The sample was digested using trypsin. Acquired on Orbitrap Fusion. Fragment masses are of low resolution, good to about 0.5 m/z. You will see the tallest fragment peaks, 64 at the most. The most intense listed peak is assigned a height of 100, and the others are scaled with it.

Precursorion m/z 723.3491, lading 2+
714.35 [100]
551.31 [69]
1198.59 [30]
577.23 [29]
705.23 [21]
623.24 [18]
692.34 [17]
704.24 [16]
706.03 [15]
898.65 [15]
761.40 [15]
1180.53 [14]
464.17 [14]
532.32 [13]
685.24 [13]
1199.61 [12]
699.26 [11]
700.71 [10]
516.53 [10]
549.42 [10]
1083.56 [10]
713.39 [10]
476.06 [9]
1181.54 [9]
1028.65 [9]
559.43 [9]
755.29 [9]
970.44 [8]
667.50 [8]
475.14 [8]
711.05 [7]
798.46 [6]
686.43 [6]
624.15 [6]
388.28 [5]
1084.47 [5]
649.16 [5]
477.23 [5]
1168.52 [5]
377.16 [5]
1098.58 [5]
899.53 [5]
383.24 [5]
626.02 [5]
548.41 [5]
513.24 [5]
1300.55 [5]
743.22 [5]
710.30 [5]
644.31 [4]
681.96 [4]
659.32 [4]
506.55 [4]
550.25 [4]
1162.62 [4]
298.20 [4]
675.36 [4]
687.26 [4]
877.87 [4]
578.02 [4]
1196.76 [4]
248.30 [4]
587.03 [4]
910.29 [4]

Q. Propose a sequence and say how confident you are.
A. EAFAEHGEVIDTK
Conf.: confident
Other possibilities: none found

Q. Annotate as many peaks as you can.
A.
y2 +TK 248.30
y4 +ID 476.06
y6 +EV 704.24
y7 +G 761.40
y8 +H 898.65
y10 +AE 1098.58
y11²⁺ +F 623.24
b5 548.41
b6 +H 685.24
b9 +GEV 970.44
b10 +I 1083.56
b11 +D 1198.59
b11-H2O 1180.53
parent-H2O²⁺ 714.35
y8 13C 899.53
b10 13C 1084.47
b11-H2O 13C 1181.54
b11 13C 1199.61

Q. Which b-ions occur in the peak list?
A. b5, b6, b9, b10 and b11.

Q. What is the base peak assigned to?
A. It is parent-H2O²⁺ at m/z 714.35: the whole peptide after loss of water.

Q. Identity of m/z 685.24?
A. m/z 685.24 is labelled b6, which refers to the first 6 residues (EAFAEH), charge 1+.

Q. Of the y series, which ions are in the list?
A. y2, y4, y6, y7, y8, y10 and y11.